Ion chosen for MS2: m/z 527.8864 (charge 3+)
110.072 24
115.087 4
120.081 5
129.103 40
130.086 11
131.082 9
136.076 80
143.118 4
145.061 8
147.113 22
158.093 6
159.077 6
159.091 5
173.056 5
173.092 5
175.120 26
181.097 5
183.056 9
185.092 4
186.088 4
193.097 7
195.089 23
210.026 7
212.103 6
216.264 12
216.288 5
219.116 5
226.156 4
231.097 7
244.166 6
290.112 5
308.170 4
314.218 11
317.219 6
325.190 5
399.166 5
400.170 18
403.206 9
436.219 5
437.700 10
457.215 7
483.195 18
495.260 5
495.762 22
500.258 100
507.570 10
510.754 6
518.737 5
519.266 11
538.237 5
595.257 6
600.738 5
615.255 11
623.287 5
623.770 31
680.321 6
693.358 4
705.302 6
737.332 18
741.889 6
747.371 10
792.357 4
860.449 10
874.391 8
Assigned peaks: y1 +R = 175.120, y5 = 403.206, y7 +GY = 623.287, y8 +G = 680.321, y9 +G = 737.332, y10 +H = 874.391, y10++ = 437.700, y12++ +NS = 538.237, y13++ +N = 595.257, y14++ +G = 623.770, y15++ +Y = 705.302, b2 +DG = 173.056, y1-NH3 = 158.093, y14-NH3++ = 615.255, a2 = 145.061, immonium H = 110.072, immonium Y = 136.076
Leading candidate: DGYGNNSHGGGYGGGGR
ID confidence: confident, 99%
PTMs: none
Monoisotopic mass: 1580.6352 Da
Precursor error: +1.3 ppm
Matched intensity: 35%
Cleavages seen: 10 of 16
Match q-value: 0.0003
Source protein: Eukaryotic initiation factor 4B (EIF4B, D7FML6)
Protein's organism: Ectocarpus siliculosus
Stretches of unproven order: D1-G2, N6-S7, G11-Y12

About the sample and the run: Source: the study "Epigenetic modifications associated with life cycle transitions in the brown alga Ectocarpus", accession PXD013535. Origin (species): Ectocarpus siliculosus. Sample details: strain: Ec32; material: histones from isolated nuclei; extract: acid-extracted histones, SDS-PAGE gel band, protease digest. The protease used was trypsin. The fragmentation method was HCD, and the measurements were made on Q Exactive HF-X.